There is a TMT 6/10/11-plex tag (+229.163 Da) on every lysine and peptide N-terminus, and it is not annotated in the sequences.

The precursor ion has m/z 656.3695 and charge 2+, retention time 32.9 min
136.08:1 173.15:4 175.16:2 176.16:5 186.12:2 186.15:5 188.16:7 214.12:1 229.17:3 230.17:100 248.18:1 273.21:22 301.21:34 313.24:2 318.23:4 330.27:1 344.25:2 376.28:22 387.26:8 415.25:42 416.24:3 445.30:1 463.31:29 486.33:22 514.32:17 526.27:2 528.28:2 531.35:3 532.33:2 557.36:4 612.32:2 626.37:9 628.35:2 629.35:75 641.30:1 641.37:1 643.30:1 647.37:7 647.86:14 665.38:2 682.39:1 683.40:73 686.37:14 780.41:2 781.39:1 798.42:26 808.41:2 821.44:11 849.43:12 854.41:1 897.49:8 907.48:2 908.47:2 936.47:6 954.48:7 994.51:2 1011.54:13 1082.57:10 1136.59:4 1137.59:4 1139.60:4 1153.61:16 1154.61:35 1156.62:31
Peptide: ANVDGYSK (confident, 99%)
Mods: only the fixed ones | Molecular formula: C52[13C]8H96N12[15N]2O18 | Calculated mass: 1310.7236 Da | Matched intensity: 77% | Protein: GH10454p (Dmel\CG10562, Q961Q8) | Residues: 21-28 | Protein's organism: Drosophila melanogaster | Order not shown by the fragments: none
Peak annotations: 136.08 (imm Y); 186.12 (NV-CO internal); 214.12 (NV internal); 230.17 (intact tag); 273.21 (a1); 301.21 (b1); 376.28 (y1); 387.26 (a2); 415.25 (b2); 445.30 (y2-H2O); 463.31 (y2); 486.33 (a3); 514.32 (b3); 612.32 (b4-NH3); 626.37 (y3); 629.35 (b4); 647.37 (prec-H2O++); 647.86 (prec-NH3++); 665.38 (y4-H2O); 683.40 (y4); 686.37 (b5); 780.41 (y5-H2O); 781.39 (y5-NH3); 798.42 (y5); 821.44 (a6); 849.43 (b6); 897.49 (y6); 908.47 (a7); 936.47 (b7); 994.51 (y7-NH3); 1011.54 (y7)

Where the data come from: The sample was obtained from Drosophila melanogaster. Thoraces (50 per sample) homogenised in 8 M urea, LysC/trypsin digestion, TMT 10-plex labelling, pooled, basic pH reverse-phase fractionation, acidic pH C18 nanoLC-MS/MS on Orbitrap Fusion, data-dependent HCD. Proteins were proteolysed with trypsin. Fragmentation by HCD; spectra measured on Orbitrap Fusion.